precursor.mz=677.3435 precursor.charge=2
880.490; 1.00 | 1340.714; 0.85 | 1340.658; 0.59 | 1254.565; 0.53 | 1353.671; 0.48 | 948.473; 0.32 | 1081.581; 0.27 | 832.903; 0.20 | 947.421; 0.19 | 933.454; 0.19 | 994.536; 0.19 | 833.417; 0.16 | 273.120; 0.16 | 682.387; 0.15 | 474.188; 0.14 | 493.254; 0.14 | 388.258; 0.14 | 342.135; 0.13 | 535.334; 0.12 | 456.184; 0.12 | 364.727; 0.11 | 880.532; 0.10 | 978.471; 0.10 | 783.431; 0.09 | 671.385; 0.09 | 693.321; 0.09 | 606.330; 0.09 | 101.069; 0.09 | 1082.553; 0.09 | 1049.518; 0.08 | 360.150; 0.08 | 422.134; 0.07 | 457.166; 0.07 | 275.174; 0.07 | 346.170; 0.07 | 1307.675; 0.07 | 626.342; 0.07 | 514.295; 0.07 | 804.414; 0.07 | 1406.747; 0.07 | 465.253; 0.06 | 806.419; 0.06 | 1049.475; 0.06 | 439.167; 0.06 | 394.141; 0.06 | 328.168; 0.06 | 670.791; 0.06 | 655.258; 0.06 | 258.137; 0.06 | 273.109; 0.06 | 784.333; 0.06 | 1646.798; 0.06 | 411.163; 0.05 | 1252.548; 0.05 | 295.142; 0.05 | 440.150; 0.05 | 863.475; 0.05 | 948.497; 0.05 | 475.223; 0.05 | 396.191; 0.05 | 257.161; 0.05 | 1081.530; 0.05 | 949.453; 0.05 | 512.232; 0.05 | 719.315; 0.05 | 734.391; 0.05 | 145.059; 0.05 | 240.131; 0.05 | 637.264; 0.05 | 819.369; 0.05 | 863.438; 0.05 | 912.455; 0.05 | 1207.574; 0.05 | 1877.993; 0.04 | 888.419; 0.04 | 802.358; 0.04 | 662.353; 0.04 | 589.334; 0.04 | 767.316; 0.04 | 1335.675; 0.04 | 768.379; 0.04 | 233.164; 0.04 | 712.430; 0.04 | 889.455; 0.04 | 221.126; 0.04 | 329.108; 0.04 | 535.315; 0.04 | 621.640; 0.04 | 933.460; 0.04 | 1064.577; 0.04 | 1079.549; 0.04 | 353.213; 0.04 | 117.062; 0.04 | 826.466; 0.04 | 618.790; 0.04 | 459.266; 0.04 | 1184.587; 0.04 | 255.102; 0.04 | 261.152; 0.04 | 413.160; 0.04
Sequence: SGQSNPTFFLQK (confidence 99%)
Modifications: none
Formula: C61H92N16O19
Error: -0.0 ppm
Matched intensity: 34%
Bond coverage: 10 of 11
Measured neutral mass: 1352.672 Da
Order not shown by the fragments: S1-G2
Annotation: b2 (145.059), y2-H2O (257.161), b3 (273.120), y2 (275.174), b4-H2O (342.135), b4 (360.150), y3 (388.258), int(TFF) (396.191), b5-H2O (456.184), b5-NH3 (457.166), b5 (474.188), y4 (535.315), int(PTFFL) (606.330), b7-NH3 (655.258), y5 (682.387), int(PTFFLQ) (734.391), y6 (783.431), b8 (819.369), y7-NH3 (863.475), y7 (880.490), y8 (994.536), y9 (1081.581), b11 (1207.574), precursor (1353.671)

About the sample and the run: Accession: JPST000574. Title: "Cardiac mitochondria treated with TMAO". Taxonomy: Mus musculus. The study asks whether trimethylamine N-oxide (TMAO), elevated when brown adipose tissue fails in heart failure, impairs cardiac mitochondria. Cardiac mitochondrial fractions from wild-type mice infused with TMAO or PBS were separated by SDS-PAGE; each lane was cut into 7 gel sections and each section digested and injected in duplicate. Conditions of this sample: run type: fraction series; material: cardiac mitochondria; extract: SDS-PAGE in-gel tryptic digest. The peptides come from proteins digested with trypsin. The measurements were made on TripleTOF 5600.